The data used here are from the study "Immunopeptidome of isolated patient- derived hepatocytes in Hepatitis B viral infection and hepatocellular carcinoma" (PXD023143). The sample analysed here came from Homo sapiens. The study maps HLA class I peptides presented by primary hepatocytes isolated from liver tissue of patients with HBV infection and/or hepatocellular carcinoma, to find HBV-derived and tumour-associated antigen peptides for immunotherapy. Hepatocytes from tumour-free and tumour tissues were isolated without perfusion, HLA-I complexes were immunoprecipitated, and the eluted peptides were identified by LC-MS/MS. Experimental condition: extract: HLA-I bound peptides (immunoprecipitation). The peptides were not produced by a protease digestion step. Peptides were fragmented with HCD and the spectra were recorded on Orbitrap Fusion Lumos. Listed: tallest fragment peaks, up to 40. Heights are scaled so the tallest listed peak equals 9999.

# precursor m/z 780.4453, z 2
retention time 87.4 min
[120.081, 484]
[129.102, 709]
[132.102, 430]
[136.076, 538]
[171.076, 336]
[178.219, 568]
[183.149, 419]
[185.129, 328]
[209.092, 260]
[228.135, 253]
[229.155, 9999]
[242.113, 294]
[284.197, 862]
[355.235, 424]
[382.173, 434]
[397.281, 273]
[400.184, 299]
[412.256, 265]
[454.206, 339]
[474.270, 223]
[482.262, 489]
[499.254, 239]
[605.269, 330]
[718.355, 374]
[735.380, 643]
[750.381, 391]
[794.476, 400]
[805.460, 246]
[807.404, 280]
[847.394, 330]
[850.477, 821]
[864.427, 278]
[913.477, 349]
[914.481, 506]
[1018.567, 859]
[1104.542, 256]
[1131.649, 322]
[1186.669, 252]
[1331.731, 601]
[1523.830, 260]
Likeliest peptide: GILIAGGPGNPALAEPL
P(correct): 0.90
Modifications: none; Elemental formula: C71H118N18O21; Backbone bonds with an ion: 7 of 16; Source protein: Carbamoyl-phosphate synthase [ammonia], mitochondrial (CPS1, P31327); Location: 258-274; Protein's organism: Homo sapiens; Precursor neutral mass: 1558.876 Da; Order taken from the database: G1-L3, A5-N10, P11-A12, A14-E15
Peak labels:
132.10,y1
185.13,int. IA
229.16,y2
284.20,b3
355.24,int. LIAG
397.28,b4
482.26,int. PALAE
850.48,b10
1018.57,b12
1131.65,b13
1331.73,b15